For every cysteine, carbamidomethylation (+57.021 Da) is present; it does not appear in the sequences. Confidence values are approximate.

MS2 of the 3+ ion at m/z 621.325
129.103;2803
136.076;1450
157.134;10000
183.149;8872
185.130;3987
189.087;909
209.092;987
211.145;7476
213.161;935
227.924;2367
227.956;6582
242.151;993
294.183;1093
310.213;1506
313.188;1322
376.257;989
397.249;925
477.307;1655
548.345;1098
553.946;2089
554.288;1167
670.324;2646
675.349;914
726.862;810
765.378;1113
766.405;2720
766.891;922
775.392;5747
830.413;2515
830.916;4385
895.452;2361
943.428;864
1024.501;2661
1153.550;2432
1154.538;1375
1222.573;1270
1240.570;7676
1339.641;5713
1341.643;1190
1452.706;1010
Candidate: ALQPIVSEEEW(+31.99)ATTKK, 90%
Molecular formula: C82H132N20O29
Theoretical neutral mass: 1860.9469 Da
Share of listed intensity explained: 79%
Bond coverage: 12 of 15
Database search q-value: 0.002
Taxon: Heterocephalus glaber
Peak labels:
129.103;2803 y1-18
136.076;1450 n/a
157.134;10000 a2
183.149;8872 int(PI-28)
185.130;3987 b2
189.087;909 n/a
209.092;987 n/a
211.145;7476 int(PI)
213.161;935 int(IV)
227.924;2367 n/a
227.956;6582 n/a
242.151;993 int(LQ)
294.183;1093 n/a
310.213;1506 int(PIV)
313.188;1322 b3
376.257;989 y3
397.249;925 int(PIVS)
477.307;1655 y4
548.345;1098 y5
553.946;2089 n/a
554.288;1167 n/a
670.324;2646 y11^2
675.349;914 n/a
726.862;810 y12^2
765.378;1113 n/a
766.405;2720 y6
766.891;922 y13-17^2
775.392;5747 y13^2
830.413;2515 y14-18^2
830.916;4385 y14-17^2
895.452;2361 y7
943.428;864 n/a
1024.501;2661 y8
1153.550;2432 y9
1154.538;1375 n/a
1222.573;1270 y10-18
1240.570;7676 y10
1339.641;5713 y11
1341.643;1190 n/a
1452.706;1010 y12

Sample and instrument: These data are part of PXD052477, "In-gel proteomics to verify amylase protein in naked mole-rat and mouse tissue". The study covers Mus musculus and Heterocephalus glaber. Proteins were digested with trypsin. The measurements used Orbitrap Exploris 480 as the mass spectrometer and HCD for fragmentation.